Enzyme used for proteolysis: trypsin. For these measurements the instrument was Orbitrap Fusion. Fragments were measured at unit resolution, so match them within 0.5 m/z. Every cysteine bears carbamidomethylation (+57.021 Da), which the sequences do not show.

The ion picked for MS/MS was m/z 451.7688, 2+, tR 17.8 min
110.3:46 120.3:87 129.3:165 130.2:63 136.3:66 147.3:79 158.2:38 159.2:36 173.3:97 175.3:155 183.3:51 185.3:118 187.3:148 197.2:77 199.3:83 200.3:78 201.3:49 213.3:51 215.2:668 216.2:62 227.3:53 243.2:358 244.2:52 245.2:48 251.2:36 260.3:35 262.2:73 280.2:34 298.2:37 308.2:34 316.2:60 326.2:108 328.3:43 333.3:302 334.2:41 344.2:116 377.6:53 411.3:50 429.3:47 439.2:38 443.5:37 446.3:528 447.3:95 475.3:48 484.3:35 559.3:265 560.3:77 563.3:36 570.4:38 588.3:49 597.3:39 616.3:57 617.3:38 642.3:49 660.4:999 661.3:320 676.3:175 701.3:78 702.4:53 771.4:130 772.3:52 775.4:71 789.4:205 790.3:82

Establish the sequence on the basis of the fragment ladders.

Charge 2+ and m/z 451.7688 put the neutral mass of the precursor at 901.523 Da.

The y-ion series, read from the C-terminus, with a start of 19.018 (water plus a proton):
y1 175.3: +156.3 = R
y2 262.2: +86.9 = S
y3 333.3: +71.1 = A
y4 446.3: +113.0 = L/I
y5 559.3: +113.0 = L/I
y6 660.4: +101.1 = T
y7 789.4: +129.0 = E
Beyond the last y ion, up to the whole peptide (MH+): 113.1 = L/I

The b ladder begins at 1.007 (a proton) and is read from the N-terminus:
b2 243.2: +242.2 = possibly E + L/I, or K/Q + N (order not shown)
b3 344.2: +101.0 = T
b5 570.4: +226.2 = possibly E + P, or L/I + L/I (order not shown)
Taking water and the last b ion from MH+ leaves 314.1 = possibly K/Q + W (order not shown)

Result: LETLIASR, 901.523 Da (calculated). The masses do not tell L from I, so that choice is not read from the ladders.

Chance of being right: 0.99
Labelled peaks: 660.4 y6, 215.2 a2, 446.3 y4, 243.2 b2, 661.3 y6 13C, 333.3 y3, 559.3 y5, 789.4 y7, 175.3 y1, 771.4 y7-H2O, 344.2 b3, 326.2 b3-H2O, 447.3 y4 13C, 790.3 y7 13C, 560.3 y5 13C, 262.2 y2, 642.3 y6-H2O, 158.2 y1-NH3, 439.2 b4-H2O, 570.4 b5